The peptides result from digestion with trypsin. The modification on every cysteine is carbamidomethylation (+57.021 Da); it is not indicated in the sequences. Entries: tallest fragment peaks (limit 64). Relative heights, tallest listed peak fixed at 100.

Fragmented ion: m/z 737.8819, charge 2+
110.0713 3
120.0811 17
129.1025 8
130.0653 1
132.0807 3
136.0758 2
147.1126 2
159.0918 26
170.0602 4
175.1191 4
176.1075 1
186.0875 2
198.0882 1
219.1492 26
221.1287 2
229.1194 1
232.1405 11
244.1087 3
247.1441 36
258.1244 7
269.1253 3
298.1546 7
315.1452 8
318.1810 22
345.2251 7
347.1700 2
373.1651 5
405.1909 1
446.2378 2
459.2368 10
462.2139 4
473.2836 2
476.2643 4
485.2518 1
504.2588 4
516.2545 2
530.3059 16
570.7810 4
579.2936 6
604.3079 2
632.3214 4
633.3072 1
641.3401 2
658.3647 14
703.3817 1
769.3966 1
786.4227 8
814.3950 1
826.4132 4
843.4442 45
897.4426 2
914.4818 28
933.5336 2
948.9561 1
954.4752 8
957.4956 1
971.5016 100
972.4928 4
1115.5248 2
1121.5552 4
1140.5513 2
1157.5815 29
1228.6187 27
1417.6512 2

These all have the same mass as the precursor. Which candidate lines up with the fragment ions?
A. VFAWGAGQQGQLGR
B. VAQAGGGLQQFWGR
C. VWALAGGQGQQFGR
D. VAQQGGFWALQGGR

The answer is A.

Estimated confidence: 99%
Fragment matches: y(1) = 175.1191, y(2) = 232.1405, y(3) = 345.2251, y(4) = 473.2836, y(5) = 530.3059, y(6) = 658.3647, y(7) = 786.4227, y(8) = 843.4442, y(9) = 914.4818, y(10) = 971.5016, y(11) = 1157.5815, y(11)++ = 579.2936, y(12) = 1228.6187, b(2) = 247.1441, b(3) = 318.1810, b(4) = 504.2588, b(6) = 632.3214, y(6)-NH3 = 641.3401, y(7)-NH3 = 769.3966, y(8)-NH3 = 826.4132, y(10)-NH3 = 954.4752, y(11)-NH3 = 1140.5513, y(11)-NH3++ = 570.7810, a(2) = 219.1492, a(4) = 476.2643, internal GQ = 186.0875, internal WG = 244.1087, internal AW = 258.1244, internal AWG = 315.1452, internal FAW = 405.1909, internal FAWG = 462.2139, imm. F = 120.0811, imm. W = 159.0918